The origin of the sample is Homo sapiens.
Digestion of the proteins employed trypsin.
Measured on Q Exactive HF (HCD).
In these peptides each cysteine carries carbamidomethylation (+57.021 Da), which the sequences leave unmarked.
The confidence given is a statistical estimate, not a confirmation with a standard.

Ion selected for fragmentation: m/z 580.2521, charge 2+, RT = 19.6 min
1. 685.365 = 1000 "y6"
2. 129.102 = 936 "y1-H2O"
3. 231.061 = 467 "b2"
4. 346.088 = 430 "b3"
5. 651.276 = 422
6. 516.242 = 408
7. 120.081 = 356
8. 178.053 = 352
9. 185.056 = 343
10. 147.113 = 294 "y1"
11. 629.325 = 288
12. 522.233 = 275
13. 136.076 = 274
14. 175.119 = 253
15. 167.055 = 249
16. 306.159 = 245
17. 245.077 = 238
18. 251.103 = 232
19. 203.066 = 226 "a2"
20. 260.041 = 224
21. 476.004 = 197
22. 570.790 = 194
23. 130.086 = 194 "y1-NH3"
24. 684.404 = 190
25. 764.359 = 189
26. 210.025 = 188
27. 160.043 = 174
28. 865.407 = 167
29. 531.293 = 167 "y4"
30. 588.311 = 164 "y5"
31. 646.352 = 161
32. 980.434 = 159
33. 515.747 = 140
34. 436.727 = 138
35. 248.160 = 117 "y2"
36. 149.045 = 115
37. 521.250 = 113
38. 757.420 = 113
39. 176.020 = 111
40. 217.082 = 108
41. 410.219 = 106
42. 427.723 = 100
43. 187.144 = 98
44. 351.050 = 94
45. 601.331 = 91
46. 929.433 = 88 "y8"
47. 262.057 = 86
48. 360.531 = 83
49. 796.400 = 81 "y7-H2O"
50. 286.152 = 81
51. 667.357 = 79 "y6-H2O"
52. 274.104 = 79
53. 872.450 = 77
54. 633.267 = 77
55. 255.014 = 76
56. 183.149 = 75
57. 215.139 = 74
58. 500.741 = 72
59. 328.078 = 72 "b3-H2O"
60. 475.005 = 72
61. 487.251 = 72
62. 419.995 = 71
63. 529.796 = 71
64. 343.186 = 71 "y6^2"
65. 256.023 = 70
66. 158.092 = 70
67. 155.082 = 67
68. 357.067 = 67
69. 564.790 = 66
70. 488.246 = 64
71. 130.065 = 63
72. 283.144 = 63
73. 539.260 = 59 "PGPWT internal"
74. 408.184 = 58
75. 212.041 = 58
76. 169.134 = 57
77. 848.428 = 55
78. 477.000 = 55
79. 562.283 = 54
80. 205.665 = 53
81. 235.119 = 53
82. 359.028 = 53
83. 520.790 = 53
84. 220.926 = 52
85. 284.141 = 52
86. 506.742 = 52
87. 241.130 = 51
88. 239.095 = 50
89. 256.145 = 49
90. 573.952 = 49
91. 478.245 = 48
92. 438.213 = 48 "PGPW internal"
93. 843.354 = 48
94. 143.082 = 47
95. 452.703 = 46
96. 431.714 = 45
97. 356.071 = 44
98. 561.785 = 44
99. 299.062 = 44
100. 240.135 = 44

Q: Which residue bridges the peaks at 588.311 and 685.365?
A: With a residue mass of 97.053, proline (P) matches the gap of 97.054.

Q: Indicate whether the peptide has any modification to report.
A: No, there is none to report.

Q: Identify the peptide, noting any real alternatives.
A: DDDEPGPWTK
Confidence in the match: very strong
Competing matches: n/a

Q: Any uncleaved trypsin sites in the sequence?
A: No, none.

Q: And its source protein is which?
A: E3 ubiquitin-protein ligase UHRF1 (UHRF1, Q96T88), residues 583 to 592.

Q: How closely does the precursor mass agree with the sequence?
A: Expected m/z 580.2487; deviation +5.8 ppm.